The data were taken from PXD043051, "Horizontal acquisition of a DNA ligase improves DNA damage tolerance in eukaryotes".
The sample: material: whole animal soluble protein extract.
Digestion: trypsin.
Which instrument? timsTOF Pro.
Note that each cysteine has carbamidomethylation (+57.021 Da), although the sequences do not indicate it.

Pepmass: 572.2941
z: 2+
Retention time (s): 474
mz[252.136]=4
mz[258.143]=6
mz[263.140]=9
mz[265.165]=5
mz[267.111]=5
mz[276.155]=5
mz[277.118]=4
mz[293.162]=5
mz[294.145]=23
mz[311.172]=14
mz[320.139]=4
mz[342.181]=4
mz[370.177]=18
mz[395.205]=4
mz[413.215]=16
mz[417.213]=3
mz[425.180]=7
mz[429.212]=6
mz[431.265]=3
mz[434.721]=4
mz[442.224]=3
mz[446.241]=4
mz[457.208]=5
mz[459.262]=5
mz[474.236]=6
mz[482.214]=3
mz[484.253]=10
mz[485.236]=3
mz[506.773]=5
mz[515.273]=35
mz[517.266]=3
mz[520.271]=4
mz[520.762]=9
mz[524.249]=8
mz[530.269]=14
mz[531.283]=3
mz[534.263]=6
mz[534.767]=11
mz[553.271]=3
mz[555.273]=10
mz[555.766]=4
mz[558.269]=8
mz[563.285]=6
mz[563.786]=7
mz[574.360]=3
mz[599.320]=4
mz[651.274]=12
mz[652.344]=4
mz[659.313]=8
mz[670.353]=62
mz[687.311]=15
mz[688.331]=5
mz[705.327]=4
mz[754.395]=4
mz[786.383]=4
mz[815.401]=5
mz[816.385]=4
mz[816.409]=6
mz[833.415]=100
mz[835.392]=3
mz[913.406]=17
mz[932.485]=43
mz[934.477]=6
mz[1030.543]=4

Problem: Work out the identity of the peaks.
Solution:
mz,ion
276.155,y2
413.215,y3
484.253,y4
670.353,y6
833.415,y7
417.213,y7^2
932.485,y8
515.273,y9^2
311.172,b3
474.236,b4
434.721,b8^2
258.143,y2-18
395.205,y3-18
553.271,y5-18
652.344,y6-18
815.401,y7-18
816.385,y7-17
293.162,b3-18
294.145,b3-17
457.208,b4-17
446.241,a4
563.285,precursor-18^2
563.786,precursor-17^2
263.140,VY internal
267.111,HE internal
425.180,SAHE internal
459.262,PVYV internal

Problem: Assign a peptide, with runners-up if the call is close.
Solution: NPVYVSAHEK, 99%